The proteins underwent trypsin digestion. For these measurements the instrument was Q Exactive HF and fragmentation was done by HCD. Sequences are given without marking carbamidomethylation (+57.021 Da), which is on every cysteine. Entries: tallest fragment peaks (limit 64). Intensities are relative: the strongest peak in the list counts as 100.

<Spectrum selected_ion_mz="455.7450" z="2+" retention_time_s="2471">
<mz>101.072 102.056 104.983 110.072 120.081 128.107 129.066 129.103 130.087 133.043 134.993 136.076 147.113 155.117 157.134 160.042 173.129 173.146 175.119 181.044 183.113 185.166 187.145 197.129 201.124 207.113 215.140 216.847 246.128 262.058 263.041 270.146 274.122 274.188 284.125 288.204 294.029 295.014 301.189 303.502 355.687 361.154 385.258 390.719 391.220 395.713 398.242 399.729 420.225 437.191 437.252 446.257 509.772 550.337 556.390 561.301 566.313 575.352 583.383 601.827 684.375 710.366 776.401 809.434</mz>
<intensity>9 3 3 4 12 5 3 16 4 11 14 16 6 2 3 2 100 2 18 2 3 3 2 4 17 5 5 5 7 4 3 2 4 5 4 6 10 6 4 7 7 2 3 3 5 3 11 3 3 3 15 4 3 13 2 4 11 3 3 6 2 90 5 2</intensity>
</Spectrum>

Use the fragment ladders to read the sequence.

The neutral mass is 909.475 Da for the 2+ precursor at m/z 455.7450.

Reading the y ions from the C-terminus, with water plus a proton (19.018) as the start:
y1 175.119: +156.101 = R
y2 274.188: +99.069 = V
y3 437.252: +163.064 = Y
y4 550.337: +113.085 = L/I
y5 710.366: +160.029 = C(+57.02)
y6 809.434: +99.068 = V
Intact peptide (MH+) less the final y ion: 101.05 = T

From the N-terminus, the b series, with one proton (1.007) as its origin:
b2 201.124: +200.117 = a gap that could be L/I + S, or T + V
b3 361.154: +160.030 = C(+57.02)

TVCLYVR is the matched peptide, and its calculated mass is 909.474 Da. Telling L from I takes more than these masses.

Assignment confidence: firm, 99%
Peak annotations: 173.129: a2; 710.366: y5; 175.119: y1; 201.124: b2; 136.076: imm(Y); 437.252: y3; 550.337: y4; 133.043: imm(C(cam)); 246.128: int CL-CO; 355.687: y5²⁺; 274.188: y2; 274.122: int CL; 183.113: b2-H2O; 420.225: y3-NH3; 361.154: b3; 809.434: y6